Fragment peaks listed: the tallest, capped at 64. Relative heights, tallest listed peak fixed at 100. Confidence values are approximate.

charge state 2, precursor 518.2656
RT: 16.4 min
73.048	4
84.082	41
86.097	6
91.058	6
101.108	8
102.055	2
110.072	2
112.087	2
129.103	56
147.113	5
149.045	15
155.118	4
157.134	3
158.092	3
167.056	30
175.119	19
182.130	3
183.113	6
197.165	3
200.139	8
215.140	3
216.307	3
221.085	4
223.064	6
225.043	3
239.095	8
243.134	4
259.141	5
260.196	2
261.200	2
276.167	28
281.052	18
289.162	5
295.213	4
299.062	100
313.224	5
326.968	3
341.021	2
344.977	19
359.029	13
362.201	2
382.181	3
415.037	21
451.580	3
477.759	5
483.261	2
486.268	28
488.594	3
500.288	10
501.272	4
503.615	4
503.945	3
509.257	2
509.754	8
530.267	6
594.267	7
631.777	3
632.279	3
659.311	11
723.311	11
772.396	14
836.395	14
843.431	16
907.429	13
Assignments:
175.119 → y1
594.267 → y5
723.311 → y6
836.395 → y7
907.429 → y8
200.139 → b2
313.224 → b3
158.092 → y1-NH3
530.267 → y5-CH4SO
772.396 → y7-CH4SO
843.431 → y8-CH4SO
182.130 → b2-H2O
183.113 → b2-NH3
295.213 → b3-H2O
659.311 → b6-NH3
101.108 → a1
486.268 → parent-CH4SO^2
509.257 → parent-H2O^2
509.754 → parent-NH3^2
84.082 → imm K-NH3
86.097 → imm L/I
102.055 → imm E
112.087 → imm R-NH3
Candidates, best first:
* KAIESM(ox)NAR 99%
Molecular formula: C41H74N14O15S; Theoretical neutral mass: 1034.5179 Da; Bonds covered: 5 of 8; Measured neutral mass: 1034.517 Da; Order not shown by the fragments: S5-A8

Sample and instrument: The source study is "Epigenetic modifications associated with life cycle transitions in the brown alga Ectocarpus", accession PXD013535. Sample organism: Ectocarpus siliculosus. Recorded for this sample: strain: Ec32; material: histones from isolated nuclei; extract: acid-extracted histones, SDS-PAGE gel band, protease digest. The proteins were cleaved with trypsin. Acquired on Q Exactive HF-X with HCD.